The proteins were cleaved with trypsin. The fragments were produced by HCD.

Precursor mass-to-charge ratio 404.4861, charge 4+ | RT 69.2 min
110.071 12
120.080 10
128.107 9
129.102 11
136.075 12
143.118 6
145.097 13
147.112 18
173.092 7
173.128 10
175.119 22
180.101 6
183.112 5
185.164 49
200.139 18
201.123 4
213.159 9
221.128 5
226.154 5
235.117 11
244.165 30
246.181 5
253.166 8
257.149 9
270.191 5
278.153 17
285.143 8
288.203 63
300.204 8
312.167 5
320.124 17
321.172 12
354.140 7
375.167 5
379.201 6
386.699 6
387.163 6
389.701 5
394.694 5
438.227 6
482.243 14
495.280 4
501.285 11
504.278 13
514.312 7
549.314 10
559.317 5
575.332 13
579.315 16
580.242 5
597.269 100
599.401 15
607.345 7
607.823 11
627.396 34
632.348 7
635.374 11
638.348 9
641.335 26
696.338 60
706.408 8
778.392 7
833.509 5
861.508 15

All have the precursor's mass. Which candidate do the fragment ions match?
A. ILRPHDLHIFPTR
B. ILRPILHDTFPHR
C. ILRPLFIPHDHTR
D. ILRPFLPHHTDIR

D, sequence ILRPFLPHHTDIR.

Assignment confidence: high, 99%
Ions assigned: y2 288.203 | b5 627.396 | y5 641.335 | y1 175.119 | a5 599.401 | y4 504.278 | y5^2+ 321.172 | H immonium 110.071 | y10-18^2+ 607.823 | y12^3+ 501.285 | F immonium 120.080 | int(HTD) 354.140 | y6 778.392 | int(LRPF) 514.312 | y7^2+ 438.227 | y9^3+ 379.201 | y5-18^2+ 312.167 | y6^2+ 389.701 | y2-18 270.191